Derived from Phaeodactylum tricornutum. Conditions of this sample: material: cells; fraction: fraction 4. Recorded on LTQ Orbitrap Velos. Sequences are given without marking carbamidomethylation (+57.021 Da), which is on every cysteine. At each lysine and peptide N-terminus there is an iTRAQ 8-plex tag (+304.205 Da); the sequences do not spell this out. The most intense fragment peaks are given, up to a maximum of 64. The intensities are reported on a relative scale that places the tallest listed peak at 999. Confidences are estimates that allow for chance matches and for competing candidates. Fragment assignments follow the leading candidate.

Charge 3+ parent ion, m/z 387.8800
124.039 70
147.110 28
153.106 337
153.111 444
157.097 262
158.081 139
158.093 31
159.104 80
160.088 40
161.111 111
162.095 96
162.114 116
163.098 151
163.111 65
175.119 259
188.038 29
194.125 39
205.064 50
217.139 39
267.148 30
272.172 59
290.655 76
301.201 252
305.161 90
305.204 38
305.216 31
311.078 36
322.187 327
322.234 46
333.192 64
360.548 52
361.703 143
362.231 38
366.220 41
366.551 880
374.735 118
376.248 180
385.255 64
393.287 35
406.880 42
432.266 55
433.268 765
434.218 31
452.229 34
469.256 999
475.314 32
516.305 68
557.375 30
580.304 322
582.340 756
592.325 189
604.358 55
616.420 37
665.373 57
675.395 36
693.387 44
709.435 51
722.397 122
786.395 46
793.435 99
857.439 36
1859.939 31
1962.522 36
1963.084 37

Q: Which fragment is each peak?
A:
* 175.119 = y1
* 322.187 = y2
* 469.256 = y3
* 582.340 = y4
* 786.395 = y6
* 376.248 = b1
* 433.268 = b2
* 580.304 = b3
* 693.387 = b4
* 158.093 = y1-NH3
* 305.161 = y2-NH3
* 452.229 = y3-NH3
* 665.373 = y5-CH4SO
* 722.397 = y6-CH4SO
* 516.305 = b3-CH4SO
* 366.551 = precursor-CH4SO+++
* 205.064 = internal GM[Oxidation]
* 305.216 = intact tag

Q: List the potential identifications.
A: AGM[Oxidation]IFFR 90%

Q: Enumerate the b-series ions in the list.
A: b1, b2, b3 and b4.

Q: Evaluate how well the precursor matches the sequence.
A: Calculated m/z 387.8846 implies an error of -11.8 ppm.

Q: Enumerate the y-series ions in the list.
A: y1, y2, y3, y4 and y6.

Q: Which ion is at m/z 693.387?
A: Peak m/z 693.387 -> b4: the first 4 residues (AGMI), charge 1+.